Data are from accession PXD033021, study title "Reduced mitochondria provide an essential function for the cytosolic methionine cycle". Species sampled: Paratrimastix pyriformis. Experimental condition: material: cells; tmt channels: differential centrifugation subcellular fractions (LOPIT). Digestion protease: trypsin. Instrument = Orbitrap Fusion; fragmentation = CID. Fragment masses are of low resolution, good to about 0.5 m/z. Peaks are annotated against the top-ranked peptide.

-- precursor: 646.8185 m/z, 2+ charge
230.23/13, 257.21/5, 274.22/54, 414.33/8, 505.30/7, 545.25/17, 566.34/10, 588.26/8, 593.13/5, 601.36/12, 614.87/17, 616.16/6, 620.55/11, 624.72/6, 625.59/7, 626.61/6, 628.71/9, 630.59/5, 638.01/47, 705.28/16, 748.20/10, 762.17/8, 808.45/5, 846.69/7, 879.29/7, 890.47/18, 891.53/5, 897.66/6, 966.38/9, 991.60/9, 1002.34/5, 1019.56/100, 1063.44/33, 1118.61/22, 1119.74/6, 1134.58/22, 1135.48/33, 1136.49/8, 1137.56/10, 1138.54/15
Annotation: 274.22 y_2+ | 588.26 y_5+ | 748.20 y_6+ | 879.29 y_7+ | 966.38 y_8+ | 414.33 b_2+ | 545.25 b_3+ | 705.28 b_4+ | 762.17 b_5+ | 890.47 b_6+ | 1019.56 b_7+ | 1118.61 b_8+ | 1002.34 b_7-NH3+ | 638.01 parent-H2O++ | 891.53 b_6+ 13C | 1119.74 b_8+ 13C
Interpretation: (tmt)-PSMC(cam)GQEVR, probability 99%
Modified residues: a TMT 6/10/11-plex tag on the N-terminus and carbamidomethylation on C4; Monoisotopic mass: 1291.6216 Da; Mass error: +0.7 ppm; Matched intensity: 56%; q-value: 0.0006; Species: Paratrimastix pyriformis; Measured neutral mass: 1291.622 Da; Stretches of unproven order: none